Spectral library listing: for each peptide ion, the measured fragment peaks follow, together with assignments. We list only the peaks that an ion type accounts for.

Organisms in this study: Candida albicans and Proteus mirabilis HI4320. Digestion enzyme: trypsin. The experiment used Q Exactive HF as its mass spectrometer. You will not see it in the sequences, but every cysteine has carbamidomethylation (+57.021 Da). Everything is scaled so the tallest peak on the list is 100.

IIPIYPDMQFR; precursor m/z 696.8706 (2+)
120.0812 51 immonium F
136.0761 68 immonium Y
175.1199 25 y1
183.1493 100 int(IP-CO)
199.1805 19 a2
211.1443 76 int(IP)
227.1763 11 b2
581.2860 47 y4
793.3632 56 y6
956.4368 40 y7
1166.5680 14 y9
P(correct): 0.99

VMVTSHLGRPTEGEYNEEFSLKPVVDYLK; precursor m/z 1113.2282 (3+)
129.1021 65 y1-H2O
130.0862 30 y1-NH3
136.0755 36 immonium Y
147.1125 45 y1
169.1331 26 int(PV-CO)
197.1281 34 int(PV)
201.1224 10 int(VT)
203.1207 72 a2
231.1156 82 b2
242.1852 10 y2-H2O
260.1961 29 y2
279.0957 10 int(DY)
296.1964 21 int(PVV)
330.1832 15 b3
378.1660 9 int(VDY)
411.2231 44 int(PVVD)
423.2598 37 y3
538.2875 29 y4
574.2841 22 int(PVVDY)
627.3257 13 a6
637.3557 23 y5
655.3195 14 b6
687.3715 12 int(PVVDYL)
768.4037 18 b7
815.4733 14 y7-H2O
833.4747 100 y7
950.9402 9 b17²⁺
951.4451 12 b17²⁺ iso1
961.5744 19 y8
981.5268 19 b9
1015.4596 13 b18²⁺
1161.6870 16 y10
1494.7297 9 b14
P(correct): 0.99